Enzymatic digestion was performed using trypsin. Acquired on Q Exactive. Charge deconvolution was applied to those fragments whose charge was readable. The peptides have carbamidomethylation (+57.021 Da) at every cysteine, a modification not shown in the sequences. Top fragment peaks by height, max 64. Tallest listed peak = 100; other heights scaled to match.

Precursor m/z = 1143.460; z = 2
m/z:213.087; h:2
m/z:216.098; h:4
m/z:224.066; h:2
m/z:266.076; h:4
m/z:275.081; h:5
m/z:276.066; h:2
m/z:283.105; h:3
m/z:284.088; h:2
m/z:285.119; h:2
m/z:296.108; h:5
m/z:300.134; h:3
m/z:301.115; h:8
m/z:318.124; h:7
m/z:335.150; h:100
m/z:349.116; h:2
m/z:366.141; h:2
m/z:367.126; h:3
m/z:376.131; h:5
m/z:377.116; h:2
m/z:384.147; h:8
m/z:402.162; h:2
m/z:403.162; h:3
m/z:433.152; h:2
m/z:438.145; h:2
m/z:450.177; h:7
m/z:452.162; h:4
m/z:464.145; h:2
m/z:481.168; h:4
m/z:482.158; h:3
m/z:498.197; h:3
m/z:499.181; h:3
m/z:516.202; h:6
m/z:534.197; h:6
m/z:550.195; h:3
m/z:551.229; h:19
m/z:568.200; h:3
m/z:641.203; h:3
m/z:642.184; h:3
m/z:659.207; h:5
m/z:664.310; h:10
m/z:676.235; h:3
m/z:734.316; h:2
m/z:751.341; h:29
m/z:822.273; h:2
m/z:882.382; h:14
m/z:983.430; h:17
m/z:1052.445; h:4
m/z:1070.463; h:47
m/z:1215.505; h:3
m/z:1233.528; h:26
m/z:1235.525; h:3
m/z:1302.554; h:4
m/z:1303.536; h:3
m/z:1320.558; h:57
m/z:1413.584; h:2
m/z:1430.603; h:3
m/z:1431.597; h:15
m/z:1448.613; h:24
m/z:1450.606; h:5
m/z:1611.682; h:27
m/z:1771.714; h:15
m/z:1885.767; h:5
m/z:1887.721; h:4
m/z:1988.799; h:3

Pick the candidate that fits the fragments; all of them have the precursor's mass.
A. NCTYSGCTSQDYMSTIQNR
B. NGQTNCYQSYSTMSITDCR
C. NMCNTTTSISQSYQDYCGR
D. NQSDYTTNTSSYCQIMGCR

Chosen: B (NGQTNCYQSYSTMSITDCR). Counting the matched b and y ions gives 2 for A, 15 for B, 0 for C and 1 for D.

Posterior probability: 99%
Fragment matches: 335.150 y2 | 1320.558 y11 | 1070.463 y9 | 751.341 y6 | 1611.682 y13 | 1233.528 y10 | 1448.613 y12 | 551.229 y4 | 983.430 y8 | 1771.714 y14 | 1431.597 y12-NH3 | 882.382 y7 | 664.310 y5 | 450.177 y3 | 318.124 y2-NH3 | 534.197 y4-NH3 | 275.081 int NC | 376.131 int TNC | 1885.767 y15 | 452.162 int CYQ | 1052.445 y9-H2O | 216.098 int TN | 1302.554 y11-H2O | 283.105 b3-NH3 | 498.197 b5-NH3 | 1430.603 y12-H2O | 300.134 b3 | 1215.505 y10-H2O | 1303.536 y11-NH3 | 734.316 y6-NH3 | 438.145 int NCY | 433.152 y3-NH3 | 276.066 int DC | 377.116 int TDC